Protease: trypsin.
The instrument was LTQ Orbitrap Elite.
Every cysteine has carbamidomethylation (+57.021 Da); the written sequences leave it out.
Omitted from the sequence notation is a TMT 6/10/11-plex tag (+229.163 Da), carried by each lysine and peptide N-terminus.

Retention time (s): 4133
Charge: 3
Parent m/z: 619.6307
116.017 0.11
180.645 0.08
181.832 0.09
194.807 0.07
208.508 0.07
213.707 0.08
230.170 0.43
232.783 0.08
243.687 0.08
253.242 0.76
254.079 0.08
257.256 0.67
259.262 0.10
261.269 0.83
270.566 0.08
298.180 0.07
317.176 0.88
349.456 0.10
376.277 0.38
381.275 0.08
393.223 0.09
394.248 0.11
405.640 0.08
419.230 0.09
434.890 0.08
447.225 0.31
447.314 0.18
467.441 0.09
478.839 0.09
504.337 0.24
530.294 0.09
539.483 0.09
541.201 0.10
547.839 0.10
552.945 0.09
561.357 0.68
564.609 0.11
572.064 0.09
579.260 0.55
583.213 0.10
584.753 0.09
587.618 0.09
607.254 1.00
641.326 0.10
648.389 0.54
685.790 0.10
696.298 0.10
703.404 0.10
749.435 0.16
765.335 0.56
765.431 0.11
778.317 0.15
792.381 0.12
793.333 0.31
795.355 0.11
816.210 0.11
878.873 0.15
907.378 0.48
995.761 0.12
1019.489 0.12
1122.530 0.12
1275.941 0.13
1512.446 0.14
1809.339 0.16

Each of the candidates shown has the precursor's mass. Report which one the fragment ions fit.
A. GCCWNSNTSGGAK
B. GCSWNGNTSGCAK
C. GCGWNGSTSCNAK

GCCWNSNTSGGAK, labeled A.

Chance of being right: 0.99
Annotated peaks: {"y1 +K": 376.277, "y2 +A": 447.314, "y3 +G": 504.337, "y4 +G": 561.357, "y5 +S": 648.389, "y6 +T": 749.435, "b2 +GC": 447.225, "b3 +C": 607.254, "b4 +W": 793.333, "b5 +N": 907.378, "a2": 419.230, "a3": 579.260, "a4": 765.335, "whole tag": 230.170}